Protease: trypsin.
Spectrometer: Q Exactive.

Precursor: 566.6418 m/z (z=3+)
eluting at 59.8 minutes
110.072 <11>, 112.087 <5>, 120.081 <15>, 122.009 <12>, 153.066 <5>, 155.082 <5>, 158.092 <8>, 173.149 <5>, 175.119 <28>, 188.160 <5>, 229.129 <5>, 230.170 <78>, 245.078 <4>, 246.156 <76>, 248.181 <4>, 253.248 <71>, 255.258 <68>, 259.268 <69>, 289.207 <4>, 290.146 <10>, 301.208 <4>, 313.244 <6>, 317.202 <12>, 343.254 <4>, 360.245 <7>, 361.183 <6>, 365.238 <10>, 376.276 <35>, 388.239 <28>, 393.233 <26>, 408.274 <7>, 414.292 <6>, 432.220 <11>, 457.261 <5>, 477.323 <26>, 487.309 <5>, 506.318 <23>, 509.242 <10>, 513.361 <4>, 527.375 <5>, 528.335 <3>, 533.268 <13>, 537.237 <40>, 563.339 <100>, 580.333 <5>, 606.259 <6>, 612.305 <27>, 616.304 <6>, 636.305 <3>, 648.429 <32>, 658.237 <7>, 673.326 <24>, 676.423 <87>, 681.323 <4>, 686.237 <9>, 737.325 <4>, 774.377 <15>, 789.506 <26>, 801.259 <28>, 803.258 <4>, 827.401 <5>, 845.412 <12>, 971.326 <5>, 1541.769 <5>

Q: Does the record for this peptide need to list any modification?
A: Yes, modified as follows: a TMT 6/10/11-plex tag on the N-terminus and oxidation on M9.

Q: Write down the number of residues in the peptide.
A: Peptide length = 14 residues.

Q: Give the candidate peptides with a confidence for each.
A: [TMT6plex]-YLGLLATGM[Oxidation]TADAR [confident, 99%]

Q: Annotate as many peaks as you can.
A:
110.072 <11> [?], 112.087 <5> [immonium R-NH3], 120.081 <15> [?], 122.009 <12> [?], 153.066 <5> [?], 155.082 <5> [?], 158.092 <8> [y1-NH3], 173.149 <5> [?], 175.119 <28> [y1], 188.160 <5> [?], 229.129 <5> [y2-NH3], 230.170 <78> [tag ion], 245.078 <4> [?], 246.156 <76> [y2], 248.181 <4> [?], 253.248 <71> [?], 255.258 <68> [?], 259.268 <69> [?], 289.207 <4> [?], 290.146 <10> [?], 301.208 <4> [?], 313.244 <6> [?], 317.202 <12> [?], 343.254 <4> [?], 360.245 <7> [?], 361.183 <6> [y3], 365.238 <10> [a1], 376.276 <35> [?], 388.239 <28> [?], 393.233 <26> [b1], 408.274 <7> [?], 414.292 <6> [?], 432.220 <11> [y4], 457.261 <5> [?], 477.323 <26> [?], 487.309 <5> [?], 506.318 <23> [b2], 509.242 <10> [?], 513.361 <4> [?], 527.375 <5> [?], 528.335 <3> [?], 533.268 <13> [y5], 537.237 <40> [?], 563.339 <100> [b3], 580.333 <5> [?], 606.259 <6> [?], 612.305 <27> [?], 616.304 <6> [y6-CH4SO], 636.305 <3> [?], 648.429 <32> [a4], 658.237 <7> [?], 673.326 <24> [y7-CH4SO], 676.423 <87> [b4], 681.323 <4> [?], 686.237 <9> [?], 737.325 <4> [y7], 774.377 <15> [y8-CH4SO], 789.506 <26> [b5], 801.259 <28> [?], 803.258 <4> [?], 827.401 <5> [?], 845.412 <12> [y9-CH4SO], 971.326 <5> [?], 1541.769 <5> [?]

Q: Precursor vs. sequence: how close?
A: The m/z should be 566.6413 in theory, so the error is +0.9 ppm.

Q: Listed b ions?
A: b1, b2, b3, b4 and b5.

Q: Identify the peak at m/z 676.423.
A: m/z 676.423, ion b4, the first 4 residues (YLGL), charge 1+.